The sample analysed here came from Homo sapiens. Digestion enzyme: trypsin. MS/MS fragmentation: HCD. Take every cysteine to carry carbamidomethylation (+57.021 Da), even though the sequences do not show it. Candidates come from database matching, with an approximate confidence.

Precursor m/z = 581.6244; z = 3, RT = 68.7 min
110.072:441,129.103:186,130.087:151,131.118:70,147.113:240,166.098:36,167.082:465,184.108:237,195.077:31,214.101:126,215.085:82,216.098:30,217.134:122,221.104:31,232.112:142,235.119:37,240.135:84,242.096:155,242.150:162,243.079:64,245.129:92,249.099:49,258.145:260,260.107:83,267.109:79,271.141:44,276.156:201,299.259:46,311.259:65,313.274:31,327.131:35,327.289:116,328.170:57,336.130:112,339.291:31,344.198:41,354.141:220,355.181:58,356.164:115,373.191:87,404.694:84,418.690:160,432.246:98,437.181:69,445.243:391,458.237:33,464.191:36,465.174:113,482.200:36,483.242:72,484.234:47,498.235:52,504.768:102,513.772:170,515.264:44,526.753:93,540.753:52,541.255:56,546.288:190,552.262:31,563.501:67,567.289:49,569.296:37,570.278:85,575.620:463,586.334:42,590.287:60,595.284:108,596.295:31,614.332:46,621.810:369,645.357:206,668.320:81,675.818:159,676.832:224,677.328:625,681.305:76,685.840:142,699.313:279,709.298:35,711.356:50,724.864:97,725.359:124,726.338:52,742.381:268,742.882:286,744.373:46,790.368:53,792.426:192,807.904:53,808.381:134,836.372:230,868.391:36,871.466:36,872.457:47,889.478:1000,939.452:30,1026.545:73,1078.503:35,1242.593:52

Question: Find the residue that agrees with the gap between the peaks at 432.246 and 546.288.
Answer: For a gap of 114.042, the match is asparagine (N), with residue mass 114.043.

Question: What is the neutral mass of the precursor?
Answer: 1741.851 Da, calculated as (m/z − 1.00728) × 3.

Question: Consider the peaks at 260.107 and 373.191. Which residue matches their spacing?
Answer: The spacing of 113.084 matches leucine or isoleucine (L/I), whose residue mass is 113.084.

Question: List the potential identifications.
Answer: QMLQSEHPFVNGVEK (99%)

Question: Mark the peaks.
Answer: 110.07 is imm(H), 129.10 is y1-H2O, 130.09 is y1-NH3, 147.11 is y1, 216.10 is internal-QS, 217.13 is internal-PF-CO, 232.11 is a2, 235.12 is internal-HP, 242.10 is b2-H2O, 242.15 is internal-LQ, 243.08 is b2-NH3, 245.13 is internal-PF, 249.10 is internal-EH-H2O, 258.15 is y2-H2O, 260.11 is b2, 267.11 is internal-EH, 271.14 is internal-VNG, 276.16 is y2, 336.13 is internal-SEH-H2O, 344.20 is internal-PFV, 354.14 is internal-SEH, 355.18 is b3-H2O, 356.16 is b3-NH3, 373.19 is b3, 418.69 is b7-H2O²⁺, 432.25 is y4, 445.24 is y8²⁺, 458.24 is internal-PFVN, 482.20 is internal-QSEH, 483.24 is b4-H2O, 504.77 is y9-H2O²⁺, 513.77 is y9²⁺, 515.26 is internal-PFVNG, 540.75 is b9-H2O²⁺, 541.26 is b9-H2O²⁺ 13C, 546.29 is y5, 575.62 is precursor-H2O³⁺, 590.29 is b10-H2O²⁺, 614.33 is internal-PFVNGV, 621.81 is y11²⁺, 645.36 is y6, 675.82 is b12-H2O²⁺, 676.83 is y12-H2O²⁺, 677.33 is y12-NH3²⁺, 685.84 is y12²⁺, 699.31 is b6-H2O, 725.36 is b13-H2O²⁺, 742.38 is y13²⁺, 742.88 is y13²⁺ 13C, 790.37 is b14-NH3²⁺, 792.43 is y7, 807.90 is y14²⁺, 836.37 is b7-H2O, 871.47 is y8-H2O, 872.46 is y8-NH3, 889.48 is y8, 1026.55 is y9

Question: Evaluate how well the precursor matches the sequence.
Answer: The computed m/z is 581.6225; the error is therefore +3.2 ppm.

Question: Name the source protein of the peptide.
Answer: Cerebellar degeneration-related protein 2 (CDR2, Q01850), residues 259 to 273.